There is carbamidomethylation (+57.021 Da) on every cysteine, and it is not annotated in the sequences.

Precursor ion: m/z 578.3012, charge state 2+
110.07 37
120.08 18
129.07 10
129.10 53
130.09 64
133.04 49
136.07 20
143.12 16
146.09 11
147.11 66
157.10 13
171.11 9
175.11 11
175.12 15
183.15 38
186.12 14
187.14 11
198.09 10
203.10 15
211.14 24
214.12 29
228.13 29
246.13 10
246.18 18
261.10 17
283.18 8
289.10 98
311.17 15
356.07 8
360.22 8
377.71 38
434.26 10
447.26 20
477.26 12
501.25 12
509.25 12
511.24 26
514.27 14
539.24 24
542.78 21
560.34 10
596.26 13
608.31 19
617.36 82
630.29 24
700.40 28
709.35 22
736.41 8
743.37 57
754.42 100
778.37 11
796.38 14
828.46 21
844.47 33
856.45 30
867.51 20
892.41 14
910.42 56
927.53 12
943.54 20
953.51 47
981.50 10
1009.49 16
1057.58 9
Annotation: imm(H) 110.07, b2 129.07, y1-18 129.10, y1-17 130.09, imm(C(cam)) 133.04, int(GL-28) 143.12, y1 147.11, int(GL) 171.11, int(NV-28) 186.12, int(NV) 214.12, y2 246.18, a3 261.10, b3 289.10, y3 360.22, y7^2 377.71, y8^2 434.26, y4 447.26, a5 511.24, y9^2 514.27, b5 539.24, y10^2 542.78, y5 560.34, b6 596.26, y6 617.36, b7 709.35, y7-18 736.41, y7 754.42, b8-18 778.37, b8 796.38, y8 867.51, b9-18 892.41, b9 910.42, a10 981.50, b10 1009.49
Candidate: AGCIHGLSNVK
Reliability: 99%
Formula: C48H82N16O15S
Precursor mass error: +1.1 ppm
Cleavages seen: 10 of 10
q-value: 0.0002
Protein match: Isocitrate dehydrogenase [NADP], mitochondrial (IDH2, P48735)
Residues: 416-426
Neutral mass: 1154.588 Da
Peptide ends: one end was not made by the enzyme
Residues whose order the peaks leave open: none

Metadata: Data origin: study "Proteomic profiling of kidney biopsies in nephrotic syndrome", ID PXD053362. The sample was prepared from Homo sapiens. Kidney biopsies from children and adults with idiopathic nephrotic syndrome, classified as minimal change disease or focal segmental glomerulosclerosis across three age groups, were laser-microdissected into glomeruli and tubulointerstitium and analysed by label-free proteomics. The aim was to find proteomic patterns related to histological pattern and age. The sample: material: laser-microdissected kidney biopsy tissue (FFPE); clinical group: idiopathic nephrotic syndrome. The peptides come from proteins digested with trypsin. Mass spectrometer: Orbitrap Exploris 480. Fragmentation method: HCD.